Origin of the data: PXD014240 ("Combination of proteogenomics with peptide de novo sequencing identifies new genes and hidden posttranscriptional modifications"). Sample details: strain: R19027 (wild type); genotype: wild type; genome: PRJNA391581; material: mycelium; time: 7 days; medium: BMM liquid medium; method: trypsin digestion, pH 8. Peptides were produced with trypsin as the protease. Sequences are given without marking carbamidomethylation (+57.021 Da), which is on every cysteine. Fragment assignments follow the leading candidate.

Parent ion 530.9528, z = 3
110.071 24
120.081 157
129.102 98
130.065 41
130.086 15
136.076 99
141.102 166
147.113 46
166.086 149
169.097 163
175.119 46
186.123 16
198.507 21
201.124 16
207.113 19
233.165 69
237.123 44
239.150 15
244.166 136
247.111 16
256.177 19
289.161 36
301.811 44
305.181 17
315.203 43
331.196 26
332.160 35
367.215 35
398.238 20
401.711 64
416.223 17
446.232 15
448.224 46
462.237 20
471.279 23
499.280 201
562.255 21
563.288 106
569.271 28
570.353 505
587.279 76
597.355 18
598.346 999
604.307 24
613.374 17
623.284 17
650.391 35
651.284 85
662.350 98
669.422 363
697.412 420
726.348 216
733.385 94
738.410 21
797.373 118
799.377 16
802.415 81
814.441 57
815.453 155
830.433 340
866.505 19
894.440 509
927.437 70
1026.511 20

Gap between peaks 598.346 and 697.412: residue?
The gap is 99.066, which matches valine (V), residue mass 99.068.

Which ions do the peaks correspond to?
y1 +K = 147.113, y2 +P = 244.166, y3 +A = 315.203, y4 +M(+15.99) = 462.237, y5 +T = 563.288, y6 +Y = 726.348, y8 +PA = 894.440, b2 +VR = 256.177, b4 +GW = 499.280, b5 +V = 598.346, b6 +V = 697.412, y1-H2O = 129.102, y1-NH3 = 130.086, y4-CH4SO = 398.238, y6-CH4SO = 662.350, y7-CH4SO = 733.385, b2-NH3 = 239.150, b2-NH3²⁺ = 120.081, a4 = 471.279, a5 = 570.353, a6 = 669.422, internal PA-CO = 141.102, internal PA = 169.097, internal PAY = 332.160, internal PAYTM(+15.99)A = 651.284, immonium Y = 136.076

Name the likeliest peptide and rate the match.
VRGWVVPAYTM(+15.99)APK
Estimated confidence: near certain

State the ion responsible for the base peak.
Peak at m/z 598.346, assigned b5: the first 5 residues (VRGWV), charge 1+.

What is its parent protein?
Glutamate decarboxylase (SMACR_12755, A0A8S8ZNC3), residues 424 to 437.

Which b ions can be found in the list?
b2, b4, b5 and b6.

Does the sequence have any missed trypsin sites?
Cleavage did not occur after R2; the total is 1.